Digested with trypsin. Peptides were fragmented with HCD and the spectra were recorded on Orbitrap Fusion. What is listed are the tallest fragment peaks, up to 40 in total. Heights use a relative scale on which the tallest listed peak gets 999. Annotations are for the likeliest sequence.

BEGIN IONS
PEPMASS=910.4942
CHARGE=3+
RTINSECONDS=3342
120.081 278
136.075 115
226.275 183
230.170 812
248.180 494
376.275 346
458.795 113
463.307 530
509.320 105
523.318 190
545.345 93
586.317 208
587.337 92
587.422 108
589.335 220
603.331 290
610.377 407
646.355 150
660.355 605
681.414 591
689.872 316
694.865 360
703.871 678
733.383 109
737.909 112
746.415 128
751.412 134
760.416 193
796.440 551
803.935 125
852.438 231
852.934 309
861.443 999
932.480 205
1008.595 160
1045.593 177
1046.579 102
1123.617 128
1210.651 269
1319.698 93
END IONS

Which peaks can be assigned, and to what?
376.275  y1
463.307  y2
610.377  y3
681.414  y4
796.440  y5
1008.595  y7
1123.617  y8
1210.651  y9
587.422  b1
458.795  b4++
523.318  b5++
603.331  b6++
1319.698  b7
660.355  b7++
703.871  b8++
760.416  b9++
803.935  b10++
861.443  b11++
694.865  b8-H2O++
751.412  b9-H2O++
852.438  b11-H2O++
852.934  b11-NH3++
120.081  imm(F)
230.170  tag ion

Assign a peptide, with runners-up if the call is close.
[+229.1629]-K[+229.1629]LSEEC[+57.0215]NSLSDVLDAFSK[+229.1629] 0.99

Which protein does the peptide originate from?
FAST kinase domain-containing protein 2, mitochondrial (FASTKD2, Q9NYY8), residues 158 to 175.

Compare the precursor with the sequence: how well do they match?
The m/z calculates to 910.4927, so the error is +1.7 ppm.

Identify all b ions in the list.
b1, b4, b5, b6, b7, b8, b9, b10 and b11.